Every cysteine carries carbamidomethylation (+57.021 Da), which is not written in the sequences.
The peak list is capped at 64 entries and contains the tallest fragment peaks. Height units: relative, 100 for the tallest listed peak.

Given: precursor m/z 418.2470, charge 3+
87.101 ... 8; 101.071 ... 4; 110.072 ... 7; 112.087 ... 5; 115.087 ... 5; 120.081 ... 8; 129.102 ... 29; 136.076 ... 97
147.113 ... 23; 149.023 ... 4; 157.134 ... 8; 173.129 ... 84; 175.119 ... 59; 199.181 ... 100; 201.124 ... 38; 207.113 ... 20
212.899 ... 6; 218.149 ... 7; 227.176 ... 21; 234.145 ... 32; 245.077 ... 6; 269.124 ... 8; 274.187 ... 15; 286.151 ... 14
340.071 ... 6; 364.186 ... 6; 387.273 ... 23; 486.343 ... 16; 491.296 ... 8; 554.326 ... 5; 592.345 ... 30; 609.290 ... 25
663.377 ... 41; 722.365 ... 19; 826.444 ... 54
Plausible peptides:
1) LLSLYATSTKR, probability 99%
Modified residues: none
Monoisotopic mass: 1251.7187 Da
Precursor mass error: +0.4 ppm
Explained intensity: 65%
Backbone bonds with an ion: 6 of 10
Order not shown by the fragments: S3-L4, S8-K10
Identified fragments:
immonium R-17	112.087
immonium Y	136.076
int(LS-28)	173.129
y1	175.119
a2	199.181
int(LS)	201.124
b2	227.176
int(SLY)	364.186
y4	491.296
y5	592.345
y6	663.377
y7	826.444

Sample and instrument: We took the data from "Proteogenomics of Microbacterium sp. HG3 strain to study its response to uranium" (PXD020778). The sample was prepared from Microbacterium sp. The sample: strain: HG3. Proteins were digested with trypsin. Which instrument? Q Exactive HF.